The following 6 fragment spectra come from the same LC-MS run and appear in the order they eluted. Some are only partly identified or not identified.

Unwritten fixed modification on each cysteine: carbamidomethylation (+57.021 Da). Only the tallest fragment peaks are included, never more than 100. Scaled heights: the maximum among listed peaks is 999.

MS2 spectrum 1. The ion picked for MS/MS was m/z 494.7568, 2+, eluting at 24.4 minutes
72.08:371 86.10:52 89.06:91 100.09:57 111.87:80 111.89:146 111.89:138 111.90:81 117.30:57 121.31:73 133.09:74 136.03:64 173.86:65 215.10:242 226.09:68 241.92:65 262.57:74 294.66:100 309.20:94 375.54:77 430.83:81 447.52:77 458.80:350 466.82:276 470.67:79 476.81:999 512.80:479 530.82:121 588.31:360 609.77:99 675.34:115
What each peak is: 588.31 is y5+ | 294.66 is y5++ | 675.34 is y6+ +S | 215.10 is b2+ +VD | 72.08 is imm. V
Match: VDVSPTSQR - 60%

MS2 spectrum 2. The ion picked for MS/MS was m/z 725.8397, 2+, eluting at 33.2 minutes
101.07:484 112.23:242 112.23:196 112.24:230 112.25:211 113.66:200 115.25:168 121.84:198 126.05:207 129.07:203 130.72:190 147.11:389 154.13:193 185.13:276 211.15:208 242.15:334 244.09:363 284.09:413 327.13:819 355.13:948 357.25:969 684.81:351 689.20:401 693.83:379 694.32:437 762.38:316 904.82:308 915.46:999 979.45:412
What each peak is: none made
Match: no peptide assigned

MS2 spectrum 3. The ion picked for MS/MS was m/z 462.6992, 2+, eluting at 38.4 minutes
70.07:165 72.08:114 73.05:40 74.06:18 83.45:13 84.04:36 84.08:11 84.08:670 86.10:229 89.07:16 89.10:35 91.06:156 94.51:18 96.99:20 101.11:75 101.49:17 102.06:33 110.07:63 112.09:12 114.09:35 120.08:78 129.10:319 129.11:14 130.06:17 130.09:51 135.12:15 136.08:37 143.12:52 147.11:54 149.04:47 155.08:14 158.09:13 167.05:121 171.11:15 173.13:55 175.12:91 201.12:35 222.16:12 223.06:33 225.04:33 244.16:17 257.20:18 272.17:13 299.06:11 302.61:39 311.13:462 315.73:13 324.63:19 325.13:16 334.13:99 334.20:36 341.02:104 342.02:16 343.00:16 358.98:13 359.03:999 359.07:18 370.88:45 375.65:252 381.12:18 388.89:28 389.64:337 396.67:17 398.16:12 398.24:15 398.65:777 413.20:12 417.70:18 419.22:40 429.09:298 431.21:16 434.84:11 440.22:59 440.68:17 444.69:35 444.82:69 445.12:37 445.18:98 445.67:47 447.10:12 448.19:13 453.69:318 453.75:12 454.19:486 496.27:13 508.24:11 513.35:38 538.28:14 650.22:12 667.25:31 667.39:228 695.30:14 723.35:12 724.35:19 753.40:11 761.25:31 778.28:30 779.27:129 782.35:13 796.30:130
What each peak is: none made
Match: no confident match

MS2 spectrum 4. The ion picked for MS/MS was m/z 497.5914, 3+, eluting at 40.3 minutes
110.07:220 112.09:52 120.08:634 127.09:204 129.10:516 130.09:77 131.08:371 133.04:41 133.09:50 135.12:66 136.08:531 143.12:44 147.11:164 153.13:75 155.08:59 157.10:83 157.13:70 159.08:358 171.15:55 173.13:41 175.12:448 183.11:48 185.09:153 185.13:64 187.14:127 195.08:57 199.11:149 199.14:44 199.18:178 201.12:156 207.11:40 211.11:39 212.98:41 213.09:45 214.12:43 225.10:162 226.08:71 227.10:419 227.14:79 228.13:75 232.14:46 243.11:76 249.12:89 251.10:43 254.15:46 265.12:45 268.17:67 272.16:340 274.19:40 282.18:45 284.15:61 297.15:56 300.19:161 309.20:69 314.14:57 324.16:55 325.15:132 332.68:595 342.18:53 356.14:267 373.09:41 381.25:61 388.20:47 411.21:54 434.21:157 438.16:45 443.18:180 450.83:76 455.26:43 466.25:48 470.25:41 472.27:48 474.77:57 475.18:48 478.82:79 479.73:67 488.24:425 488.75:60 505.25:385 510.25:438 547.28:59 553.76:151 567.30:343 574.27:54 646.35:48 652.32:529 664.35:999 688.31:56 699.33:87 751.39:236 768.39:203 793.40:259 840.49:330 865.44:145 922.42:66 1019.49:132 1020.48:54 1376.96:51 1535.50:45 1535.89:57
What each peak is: 175.12 is y1+ +R | 470.25 is y4+ +ASH | 567.30 is y5+ +P | 284.15 is y5++ | 664.35 is y6+ +P | 332.68 is y6++ | 793.40 is y7+ +E | 922.42 is y8+ +E | 1019.49 is y9+ +P | 510.25 is y9++ | 553.76 is y10++ +S | 159.08 is b2+ +SA | 272.16 is b3+ +L | 472.27 is b5+ +LS | 646.35 is y6-H2O+ | 324.16 is y6-NH3++ | 388.20 is y7-H2O++ | 254.15 is b3-H2O+ | 131.08 is a2+ | 314.14 is int SPE | 356.14 is int PEE | 443.18 is int SPEE | 110.07 is imm. H | 112.09 is imm. R-NH3
Match: SALLSPEEPPASHR - 99%
Chemical formula: C64H103N19O22

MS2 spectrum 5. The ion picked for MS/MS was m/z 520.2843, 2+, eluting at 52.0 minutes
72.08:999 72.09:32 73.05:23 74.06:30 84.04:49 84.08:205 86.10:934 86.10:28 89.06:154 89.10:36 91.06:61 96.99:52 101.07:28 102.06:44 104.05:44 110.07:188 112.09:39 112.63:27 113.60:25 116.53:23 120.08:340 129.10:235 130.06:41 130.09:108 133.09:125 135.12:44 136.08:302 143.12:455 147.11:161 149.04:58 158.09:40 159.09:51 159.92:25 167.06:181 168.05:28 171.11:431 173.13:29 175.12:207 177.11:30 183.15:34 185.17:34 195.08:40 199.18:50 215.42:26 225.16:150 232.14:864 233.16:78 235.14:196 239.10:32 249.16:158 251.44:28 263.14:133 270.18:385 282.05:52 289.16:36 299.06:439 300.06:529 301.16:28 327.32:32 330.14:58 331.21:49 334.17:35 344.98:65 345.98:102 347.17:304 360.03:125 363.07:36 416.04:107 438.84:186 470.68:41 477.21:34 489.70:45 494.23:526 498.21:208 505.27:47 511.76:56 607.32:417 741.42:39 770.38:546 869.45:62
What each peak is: none made
Match: no reliable match

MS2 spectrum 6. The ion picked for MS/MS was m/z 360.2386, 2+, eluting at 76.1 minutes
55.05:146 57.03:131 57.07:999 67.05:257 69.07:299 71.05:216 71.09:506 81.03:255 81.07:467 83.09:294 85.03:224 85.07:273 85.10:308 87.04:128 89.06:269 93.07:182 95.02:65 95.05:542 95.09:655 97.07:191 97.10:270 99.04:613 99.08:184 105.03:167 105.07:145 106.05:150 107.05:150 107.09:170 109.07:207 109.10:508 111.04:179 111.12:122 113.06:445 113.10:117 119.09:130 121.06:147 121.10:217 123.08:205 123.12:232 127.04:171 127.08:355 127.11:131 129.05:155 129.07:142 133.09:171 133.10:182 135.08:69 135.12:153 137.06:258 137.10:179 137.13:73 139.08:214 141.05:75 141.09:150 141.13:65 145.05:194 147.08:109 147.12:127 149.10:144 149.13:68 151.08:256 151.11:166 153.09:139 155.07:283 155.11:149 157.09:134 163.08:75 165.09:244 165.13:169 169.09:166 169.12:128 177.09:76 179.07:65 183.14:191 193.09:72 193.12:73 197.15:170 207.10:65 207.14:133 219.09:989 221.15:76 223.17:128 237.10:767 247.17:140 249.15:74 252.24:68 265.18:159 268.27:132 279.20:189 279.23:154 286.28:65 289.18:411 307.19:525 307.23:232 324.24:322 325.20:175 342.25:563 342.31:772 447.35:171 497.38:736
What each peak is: none made
Match: no reliable match

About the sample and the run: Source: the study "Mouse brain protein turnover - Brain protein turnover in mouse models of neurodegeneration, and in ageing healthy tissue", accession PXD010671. Organism of origin: Mus musculus. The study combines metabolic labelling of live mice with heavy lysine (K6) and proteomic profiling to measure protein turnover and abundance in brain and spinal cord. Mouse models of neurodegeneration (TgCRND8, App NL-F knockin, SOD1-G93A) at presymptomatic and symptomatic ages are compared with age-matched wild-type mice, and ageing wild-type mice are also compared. Proteolysis: trypsin. Run on Q Exactive, fragmented with HCD.